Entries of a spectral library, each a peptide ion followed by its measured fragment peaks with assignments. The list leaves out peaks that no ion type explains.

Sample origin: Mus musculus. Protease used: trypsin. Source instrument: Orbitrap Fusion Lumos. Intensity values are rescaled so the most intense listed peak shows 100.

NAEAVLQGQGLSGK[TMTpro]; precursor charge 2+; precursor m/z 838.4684
158.092	48	a2
169.060	24	b2-NH3
186.087	96	b2
272.123	27	internal-AEA
297.119	22	b3-H2O
298.103	20	b3-NH3
305.214	63	intact tag
315.130	72	b3
368.155	13	b4-H2O
369.140	39	b4-NH3
386.167	100	b4
451.320	88	y1
508.341	54	y2
595.373	83	y3
708.455	11	y4
765.479	49	y5
950.565	22	y7
951.565	23	y7 M+1
Certainty: secure, 99%

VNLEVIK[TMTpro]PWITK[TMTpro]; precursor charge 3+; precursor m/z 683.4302
159.091	10	imm. W
186.123	4	a2
197.092	11	b2-NH3
214.118	69	b2
305.214	85	intact tag
310.176	3	b3-NH3
327.202	26	b3
342.202	10	internal-LEV
357.176	22	internal-NLE
397.223	4	internal-PWI
428.249	7	a4
439.218	10	b4-NH3
451.319	82	y1
456.245	27	b4
552.367	68	y2
555.312	8	b5
645.461	27	internal-VIK[TMTpro]
665.451	43	y3
716.440	4	internal-K[TMTpro]PW
774.503	21	internal-EVIK[TMTpro]
851.529	18	y4
948.581	100	y5
1100.698	5	b7
1365.808	26	b9-H2O
1380.882	11	y6
Certainty: secure, 99%